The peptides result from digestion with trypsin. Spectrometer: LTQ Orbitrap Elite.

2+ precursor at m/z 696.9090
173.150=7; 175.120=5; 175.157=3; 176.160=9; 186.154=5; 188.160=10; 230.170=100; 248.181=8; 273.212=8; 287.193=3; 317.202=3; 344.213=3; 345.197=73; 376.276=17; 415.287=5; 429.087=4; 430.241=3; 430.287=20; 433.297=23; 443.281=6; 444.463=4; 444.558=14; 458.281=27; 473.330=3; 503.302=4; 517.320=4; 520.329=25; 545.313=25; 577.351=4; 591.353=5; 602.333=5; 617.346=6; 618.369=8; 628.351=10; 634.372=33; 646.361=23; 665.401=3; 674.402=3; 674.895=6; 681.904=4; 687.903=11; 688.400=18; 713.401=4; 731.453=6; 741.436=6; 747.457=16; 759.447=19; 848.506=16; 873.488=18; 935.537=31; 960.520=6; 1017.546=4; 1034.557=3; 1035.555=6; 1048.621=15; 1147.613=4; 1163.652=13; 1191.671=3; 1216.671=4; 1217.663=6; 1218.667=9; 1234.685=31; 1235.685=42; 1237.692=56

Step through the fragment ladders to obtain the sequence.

The precursor at m/z 696.9090, charge 2+, has a neutral mass of 1391.803 Da.

The y series goes from the C-terminus, and its starting value is water plus a proton (19.018):
y1 376.276: +357.258 = K(+229.16)
y2 433.297: +57.021 = G
y3 520.329: +87.032 = S
y4 634.372: +114.043 = N
y5 747.457: +113.085 = L/I
y6 848.506: +101.049 = T
y7 935.537: +87.031 = S
y8 1048.621: +113.084 = L/I
Taking the last y ion from MH+ leaves 344.19 = D with the terminal +229.16

b series, N-terminal end first, starting from the mass of a proton (1.007):
b1 345.197: +344.190 = D with the terminal +229.16
b2 458.281: +113.084 = L/I
b3 545.313: +87.032 = S
b4 646.361: +101.048 = T
b5 759.447: +113.086 = L/I
b6 873.488: +114.041 = N
b7 960.520: +87.032 = S
b8 1017.546: +57.026 = G
MH+ - H2O - last b ion: 357.25 = K(+229.16)

matched_peptide = [+229.1629]-DISTLNSGK[+229.1629]; calculated_mass = 1391.803 Da. Note that the steps do not separate L from I.

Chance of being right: 99%
Labelled peaks:
mz,ion
230.17,cleaved tag
317.20,a1
345.20,b1
376.28,y1
415.29,y2-H2O
430.29,a2
433.30,y2
458.28,b2
503.30,y3-NH3
517.32,a3
520.33,y3
545.31,b3
617.35,y4-NH3
618.37,a4
628.35,b4-H2O
634.37,y4
646.36,b4
687.90,precursor-H2O²⁺
688.40,precursor-NH3²⁺
731.45,a5
741.44,b5-H2O
747.46,y5
759.45,b5
848.51,y6
873.49,b6
935.54,y7
960.52,b7
1017.55,b8
1048.62,y8